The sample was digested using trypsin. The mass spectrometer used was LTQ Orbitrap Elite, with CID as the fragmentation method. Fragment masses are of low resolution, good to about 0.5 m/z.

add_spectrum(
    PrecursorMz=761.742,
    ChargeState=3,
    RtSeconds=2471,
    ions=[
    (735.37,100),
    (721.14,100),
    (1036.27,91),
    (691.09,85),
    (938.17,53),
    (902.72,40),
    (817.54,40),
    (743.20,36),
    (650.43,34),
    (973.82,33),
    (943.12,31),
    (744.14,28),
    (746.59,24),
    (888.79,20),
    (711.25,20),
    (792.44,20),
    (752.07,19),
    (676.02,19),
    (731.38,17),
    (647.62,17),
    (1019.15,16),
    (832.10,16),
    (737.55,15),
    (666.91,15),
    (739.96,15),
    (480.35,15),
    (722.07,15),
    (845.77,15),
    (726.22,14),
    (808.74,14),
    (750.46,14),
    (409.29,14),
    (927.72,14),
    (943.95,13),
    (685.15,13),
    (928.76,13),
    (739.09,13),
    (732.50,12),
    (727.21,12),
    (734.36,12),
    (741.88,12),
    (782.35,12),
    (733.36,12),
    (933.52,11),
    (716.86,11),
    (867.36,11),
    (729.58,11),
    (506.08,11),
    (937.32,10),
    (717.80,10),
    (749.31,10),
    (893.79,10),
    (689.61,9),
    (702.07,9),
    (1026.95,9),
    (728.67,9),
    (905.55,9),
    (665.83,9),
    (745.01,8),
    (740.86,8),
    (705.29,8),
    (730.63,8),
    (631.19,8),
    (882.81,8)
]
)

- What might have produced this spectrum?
    IVPVYKGNYEQSLAAGIAAYR (confidence 0.99)

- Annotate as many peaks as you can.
  409.29 is y3 or b4 | 480.35 is y4 | 650.43 is y6 | 691.09 is y19+++ | 721.14 is y7 | 722.07 is y7 M+1 | 746.59 is b13++ | 792.44 is y8 or y15++ | 817.54 is b15++ | 902.72 is b17++ | 905.55 is y9 | 938.17 is y17++ or b18++ | 973.82 is b19++ | 1036.27 is y19++

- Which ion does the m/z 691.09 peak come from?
  It is y19+++ at m/z 691.09: the last 19 residues (PVYKGNYEQSLAAGIAAYR), charge 3+.

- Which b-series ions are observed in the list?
  b13, b15, b17 and b19.

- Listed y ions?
  y4, y6, y7, y9 and y19.

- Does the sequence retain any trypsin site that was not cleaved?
  1 missed: after K6.